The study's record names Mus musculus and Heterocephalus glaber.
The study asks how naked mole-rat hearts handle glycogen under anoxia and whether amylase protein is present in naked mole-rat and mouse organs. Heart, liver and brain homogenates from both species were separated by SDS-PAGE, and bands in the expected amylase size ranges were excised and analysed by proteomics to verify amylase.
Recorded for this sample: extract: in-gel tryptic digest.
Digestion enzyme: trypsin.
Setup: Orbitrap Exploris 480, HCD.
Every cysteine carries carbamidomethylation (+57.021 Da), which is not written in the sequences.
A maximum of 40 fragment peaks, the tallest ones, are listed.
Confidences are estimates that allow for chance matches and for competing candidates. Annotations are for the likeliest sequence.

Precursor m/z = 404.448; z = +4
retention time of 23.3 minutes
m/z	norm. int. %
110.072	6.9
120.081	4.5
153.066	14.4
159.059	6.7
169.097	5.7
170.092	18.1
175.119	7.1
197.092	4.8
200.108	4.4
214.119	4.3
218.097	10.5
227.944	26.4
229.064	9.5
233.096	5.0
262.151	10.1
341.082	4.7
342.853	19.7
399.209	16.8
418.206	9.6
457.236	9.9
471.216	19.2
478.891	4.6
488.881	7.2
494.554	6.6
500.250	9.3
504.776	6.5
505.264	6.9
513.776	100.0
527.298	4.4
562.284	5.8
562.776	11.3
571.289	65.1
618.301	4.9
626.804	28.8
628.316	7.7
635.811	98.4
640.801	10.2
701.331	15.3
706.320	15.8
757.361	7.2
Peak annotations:
m/z 513.776: y8++
m/z 635.811: y10++
m/z 571.289: y9++
m/z 626.804: y10-H2O++
m/z 342.853: y8+++
m/z 399.209: y3
m/z 701.331: y11++
m/z 562.776: y9-NH3++
m/z 262.151: y2
m/z 457.236: y7++
m/z 628.316: y5
m/z 757.361: y6
m/z 175.119: y1
m/z 505.264: y8-NH3++
m/z 110.072: imm. H
m/z 504.776: y8-H2O++
m/z 562.284: y9-H2O++
m/z 197.092: b2-NH3
m/z 527.298: LREQ internal
m/z 200.108: y3++
m/z 214.119: b2
Possible sequences: {"VNMEDLREQTHSR": "99%"}
Calculated monoisotopic mass: 1613.7580 Da
Bond coverage: 10 of 12
Residues whose order the peaks leave open: V1-N2, Q9-T10